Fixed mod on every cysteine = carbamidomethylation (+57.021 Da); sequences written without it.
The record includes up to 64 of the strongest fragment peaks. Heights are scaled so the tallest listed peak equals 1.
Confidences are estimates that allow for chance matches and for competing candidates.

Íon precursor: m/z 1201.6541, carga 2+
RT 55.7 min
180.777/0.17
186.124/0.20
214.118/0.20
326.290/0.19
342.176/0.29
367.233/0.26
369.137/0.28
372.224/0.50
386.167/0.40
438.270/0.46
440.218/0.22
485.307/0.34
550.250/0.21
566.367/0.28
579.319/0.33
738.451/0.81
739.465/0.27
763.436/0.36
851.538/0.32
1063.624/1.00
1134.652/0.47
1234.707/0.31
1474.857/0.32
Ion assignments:
y4	372.224
y5 +L	485.307
y8 +PGV	738.451
y9 +L	851.538
y11 +PD	1063.624
y12 +A	1134.652
y16	1474.857
b2 +NV	214.118
b3 +Q	342.176
a2	186.124
int. LPGV	367.233
int. QEQ	386.167
int. PGVLA	438.270
Candidate sequences:
1. NVQEQSLEAGLVAPDLPGVLAPGK (prob. 90%)
Formula: C106H176N28O35
Calculated mass: 2401.2853 Da
Mass error: +3.5 ppm
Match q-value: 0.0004
Protein match: Isoform 4 of Protein Aster-B (Gramd1b, Q80TI0-4)
Location: 50-73
Measured neutral mass: 2401.294 Da

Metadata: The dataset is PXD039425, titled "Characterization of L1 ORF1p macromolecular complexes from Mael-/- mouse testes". Taxon: Mus musculus. Sample details: strain: C57BL/6; material: testis extract; genotype: Mael knockout; time: 3 months of age; treatment: anti-ORF1p immunoprecipitation; extract: 300 mM KCl wash; rnase treatment: none. Peptides were produced with trypsin as the protease. Instrument: Q Exactive (fragmentation by HCD).